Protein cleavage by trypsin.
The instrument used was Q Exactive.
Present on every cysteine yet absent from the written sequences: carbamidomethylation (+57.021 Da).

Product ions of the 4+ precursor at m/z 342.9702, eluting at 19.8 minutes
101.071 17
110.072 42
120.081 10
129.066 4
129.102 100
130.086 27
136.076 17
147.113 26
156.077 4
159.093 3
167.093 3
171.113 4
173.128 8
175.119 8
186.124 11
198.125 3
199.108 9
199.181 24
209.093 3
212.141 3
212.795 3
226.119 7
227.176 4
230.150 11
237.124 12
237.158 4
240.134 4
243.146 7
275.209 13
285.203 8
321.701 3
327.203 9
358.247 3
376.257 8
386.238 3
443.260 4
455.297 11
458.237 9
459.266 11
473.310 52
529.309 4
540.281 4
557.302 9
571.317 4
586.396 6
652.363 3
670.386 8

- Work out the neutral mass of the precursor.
  1367.852 Da, which is the difference m/z − 1.00728 multiplied by 4.

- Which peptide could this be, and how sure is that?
  - IINKNTVIPTKK | confident

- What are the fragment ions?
    147.113 y1
  275.209 y2
  376.257 y3
  473.310 y4
  237.158 y4^2
  586.396 y5
  227.176 b2
  129.102 y1-H2O
  130.086 y1-NH3
  358.247 y3-H2O
  455.297 y4-H2O
  199.181 a2
  327.203 internal-PTK
  443.260 internal-KNTV
  458.237 internal-NKNT

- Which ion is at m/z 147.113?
  That's y1 at m/z 147.113, in other words the last residue (K), charge 1+.

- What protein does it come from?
  Chaperonin protein BiP (BN1205_095730, A0A0F7V8D8), residues 443 to 454.

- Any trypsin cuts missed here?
  Yes: after K4 and K11 (2 in all).

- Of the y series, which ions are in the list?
  y1, y2, y3, y4 and y5.